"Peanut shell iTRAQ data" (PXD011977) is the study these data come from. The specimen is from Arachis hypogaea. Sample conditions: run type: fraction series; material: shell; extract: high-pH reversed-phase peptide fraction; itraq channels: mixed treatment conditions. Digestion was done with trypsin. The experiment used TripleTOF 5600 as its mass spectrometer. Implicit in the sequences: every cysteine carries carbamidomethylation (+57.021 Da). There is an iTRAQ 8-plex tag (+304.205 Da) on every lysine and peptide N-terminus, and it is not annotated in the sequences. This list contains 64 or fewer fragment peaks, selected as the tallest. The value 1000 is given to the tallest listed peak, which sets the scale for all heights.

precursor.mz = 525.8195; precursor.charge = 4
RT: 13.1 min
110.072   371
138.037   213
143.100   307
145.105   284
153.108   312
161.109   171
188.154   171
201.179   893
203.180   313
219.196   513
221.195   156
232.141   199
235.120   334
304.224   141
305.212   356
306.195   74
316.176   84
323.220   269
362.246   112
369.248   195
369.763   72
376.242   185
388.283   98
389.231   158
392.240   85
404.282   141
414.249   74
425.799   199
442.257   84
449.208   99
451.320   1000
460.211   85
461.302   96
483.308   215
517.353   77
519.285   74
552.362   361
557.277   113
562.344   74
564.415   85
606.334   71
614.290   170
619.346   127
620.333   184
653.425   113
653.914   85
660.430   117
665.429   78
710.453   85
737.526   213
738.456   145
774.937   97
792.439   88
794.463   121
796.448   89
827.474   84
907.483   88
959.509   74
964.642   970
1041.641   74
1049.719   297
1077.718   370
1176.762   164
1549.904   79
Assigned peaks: tag ion (305.21) | b_1(2+) (369.25) | y_5-H2O(2+) (389.23) | b_2(2+) (425.80) | y_1 (451.32) | y_2 (552.36) | b_6(2+) (653.43) | b_8(2+) (710.45) | b_1 (737.53) | y_4 (738.46) | b_9(2+) (774.94) | y_6-NH3 (907.48) | b_3 (964.64) | a_4 (1049.72) | b_4 (1077.72) | b_5 (1176.76)
Top candidate: KLNIVEGGETK (0.99)
Mods: only the fixed ones
Chemical formula: C72[13C]21H162N23[15N]3O27
Calculated mass: 2099.2718 Da
Bonds covered: 10 of 10
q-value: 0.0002
Protein match: Bet v I/Major latex protein domain-containing protein (Ahy_A01g001027, A0A445ELU7)
Location: 113-123
Organism: Arachis hypogaea
Observed mass: 2099.249 Da
Residues whose order the peaks leave open: none